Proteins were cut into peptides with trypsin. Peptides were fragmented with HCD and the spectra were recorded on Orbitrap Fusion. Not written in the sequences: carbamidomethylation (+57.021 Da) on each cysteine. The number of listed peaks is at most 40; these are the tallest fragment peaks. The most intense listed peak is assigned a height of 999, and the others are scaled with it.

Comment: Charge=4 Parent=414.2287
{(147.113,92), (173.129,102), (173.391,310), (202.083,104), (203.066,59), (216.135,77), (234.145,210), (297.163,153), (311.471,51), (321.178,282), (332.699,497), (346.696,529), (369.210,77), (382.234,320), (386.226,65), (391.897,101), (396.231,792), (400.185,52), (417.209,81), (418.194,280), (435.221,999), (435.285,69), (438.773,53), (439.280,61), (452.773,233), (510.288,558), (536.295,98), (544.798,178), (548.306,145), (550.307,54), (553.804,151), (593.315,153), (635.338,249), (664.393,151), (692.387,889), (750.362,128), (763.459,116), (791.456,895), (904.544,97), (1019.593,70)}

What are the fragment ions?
{"147.113": "y_1 +K", "234.145": "y_2 +S", "321.178": "y_3 +S", "435.221": "y_4 +N", "548.306": "y_5 +I", "635.338": "y_6 +S", "750.362": "y_7 +D", "536.295": "b_4", "593.315": "b_5 +G", "297.163": "b_5++", "692.387": "b_6 +V", "346.696": "b_6++", "791.456": "b_7 +V", "396.231": "b_7++", "904.544": "b_8 +I", "452.773": "b_8++", "510.288": "b_9++ +D", "553.804": "b_10++ +S", "216.135": "y_2-H2O", "417.209": "y_4-H2O", "418.194": "y_4-NH3", "544.798": "b_10-H2O++", "664.393": "a_6", "763.459": "a_7", "202.083": "int. NS", "203.066": "int. DS"}

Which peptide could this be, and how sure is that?
LRHEGVVIDSINSSK
Chance of being right: 99%

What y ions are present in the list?
y1, y2, y3, y4, y5, y6 and y7.

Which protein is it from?
FtsX-like permease family protein (FEAC_14960, A0A0D8FUV1), residues 877 to 891.

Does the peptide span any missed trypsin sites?
1 altogether: after R2.